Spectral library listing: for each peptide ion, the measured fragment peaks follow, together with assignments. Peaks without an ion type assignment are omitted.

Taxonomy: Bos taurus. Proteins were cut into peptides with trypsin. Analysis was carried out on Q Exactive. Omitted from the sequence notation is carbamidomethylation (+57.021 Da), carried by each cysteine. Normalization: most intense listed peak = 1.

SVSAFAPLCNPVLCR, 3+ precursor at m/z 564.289
<peaks>
    m/z=120.082 | rel_int=0.605 | id=F immonium
    m/z=131.082 | rel_int=0.063 | id=internal-SA-CO
    m/z=133.044 | rel_int=0.128 | id=C(cam) immonium
    m/z=159.077 | rel_int=0.068 | id=internal-SA
    m/z=159.114 | rel_int=1.000 | id=a2
    m/z=169.098 | rel_int=0.053 | id=b2-H2O
    m/z=175.120 | rel_int=0.090 | id=y1
    m/z=183.150 | rel_int=0.135 | id=internal-PL-CO
    m/z=185.166 | rel_int=0.111 | id=internal-VL-CO
    m/z=187.109 | rel_int=0.347 | id=b2
    m/z=191.119 | rel_int=0.062 | id=internal-AF-CO
    m/z=211.145 | rel_int=0.101 | id=internal-PL
    m/z=213.161 | rel_int=0.043 | id=internal-VL
    m/z=219.114 | rel_int=0.079 | id=internal-AF
    m/z=256.130 | rel_int=0.097 | id=b3-H2O
    m/z=274.141 | rel_int=0.059 | id=b3
    m/z=275.082 | rel_int=0.058 | id=internal-CN
    m/z=306.146 | rel_int=0.239 | id=internal-SAF
    m/z=322.682 | rel_int=0.128 | id=y5^2
    m/z=327.168 | rel_int=0.087 | id=b4-H2O
    m/z=335.151 | rel_int=0.109 | id=y2
    m/z=371.176 | rel_int=0.113 | id=internal-PLC
    m/z=377.183 | rel_int=0.090 | id=internal-SAFA
    m/z=448.236 | rel_int=0.222 | id=y3
    m/z=474.237 | rel_int=0.061 | id=b5-H2O
    m/z=485.220 | rel_int=0.073 | id=internal-PLCN
    m/z=545.274 | rel_int=0.064 | id=b6-H2O
    m/z=547.304 | rel_int=0.084 | id=y4
    m/z=644.357 | rel_int=0.721 | id=y5
    m/z=758.401 | rel_int=0.289 | id=y6
    m/z=918.432 | rel_int=0.237 | id=y7
    m/z=1031.517 | rel_int=0.076 | id=y8
    m/z=1128.570 | rel_int=0.316 | id=y9
</peaks>
Confidence: 0.99